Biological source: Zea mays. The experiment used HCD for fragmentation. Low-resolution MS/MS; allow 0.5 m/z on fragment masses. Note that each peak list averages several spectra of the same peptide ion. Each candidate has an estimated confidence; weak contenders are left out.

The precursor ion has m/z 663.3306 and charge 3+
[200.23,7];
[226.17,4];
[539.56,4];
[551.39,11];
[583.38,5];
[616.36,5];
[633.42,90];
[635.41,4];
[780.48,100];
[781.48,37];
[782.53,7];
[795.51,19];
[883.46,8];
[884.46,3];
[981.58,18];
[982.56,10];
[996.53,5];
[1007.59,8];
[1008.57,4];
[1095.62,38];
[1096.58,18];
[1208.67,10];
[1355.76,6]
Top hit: LVHSGGPFGENIFWGSAGR (90%)
Molecular formula: C91H130N26O25
Backbone bonds with an ion: 6 of 18
Stretches of unproven order: L1-G6, P7-F8, G9-E10, W14-R19
Peak identities:
y6	633.42
y7	780.48
y9	1007.59
b6	551.39
b8	795.51
b10	981.58
b11	1095.62
b12	1208.67
b13	1355.76
y6-NH3	616.36
b11-H2O^2+	539.56
y7 isotope	781.48
b10 isotope	982.56
y9 isotope	1008.57
b11 isotope	1096.58